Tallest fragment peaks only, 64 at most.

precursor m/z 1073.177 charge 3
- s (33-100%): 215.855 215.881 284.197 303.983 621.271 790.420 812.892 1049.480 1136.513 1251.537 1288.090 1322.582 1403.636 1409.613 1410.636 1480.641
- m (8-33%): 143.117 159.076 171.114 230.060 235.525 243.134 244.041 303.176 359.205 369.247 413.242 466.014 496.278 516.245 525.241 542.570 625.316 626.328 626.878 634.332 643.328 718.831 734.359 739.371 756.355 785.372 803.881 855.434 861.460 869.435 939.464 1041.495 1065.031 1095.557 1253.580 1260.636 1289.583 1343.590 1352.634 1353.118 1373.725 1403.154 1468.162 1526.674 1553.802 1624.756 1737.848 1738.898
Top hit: GLLETEPLQGRDEDAIASADSPSMLSEEEK
Match confidence: 90%
Also possible: none found
Modifications: none
Molecular formula: C133H217N35O55S
Share of listed intensity explained: 57%
Bond coverage: 14 of 29
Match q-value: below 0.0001
From protein: TPD52 like 1 (TPD52L1, Q0VBY4)
Protein positions: 7-36
Species: Bos taurus
Observed mass: 3216.509 Da
Stretches of unproven order: G1-L2, P7-A15, P22-M24, S26-K30
Ions assigned: 1049.480 y9 | 1480.641 y14 | 1251.537 y11 | 1409.613 y13 | 1288.090 y24++ | 1136.513 y10 | 812.892 b15++ | 1322.582 y12 | 621.271 y5 | 284.197 b3 | 734.359 y6 | 625.316 b6-H2O | 1624.756 b15 | 243.134 LE internal | 413.242 b4 | 1403.154 y26++ | 939.464 b18-H2O++ | 803.881 b15-H2O++ | 525.241 y9++ | 643.328 b6 | 1737.848 b16 | 516.245 y9-H2O++ | 1041.495 b20++ | 1352.634 y25++ | 869.435 b16++ | 1343.590 y25-H2O++ | 171.114 b2 | 143.117 a2 | 159.076 AS internal | 496.278 b5-H2O
Apparently also in the isolation window: VIESTQDLGNDLAGVM[+15.9949]ALQR, 2+, precursor 1073.54. Ions: 303.176 y2 | 634.332 y5 | 790.420 y7 | 861.460 y8 | 1260.636 y12 | 1373.725 y13

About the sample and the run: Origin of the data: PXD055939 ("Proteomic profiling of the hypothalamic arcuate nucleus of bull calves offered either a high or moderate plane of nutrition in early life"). The sample was obtained from Bos taurus. Conditions of this sample: material: hypothalamic arcuate nucleus. Digested with trypsin. Instrument used: Q Exactive HF. Fragmentation used: HCD.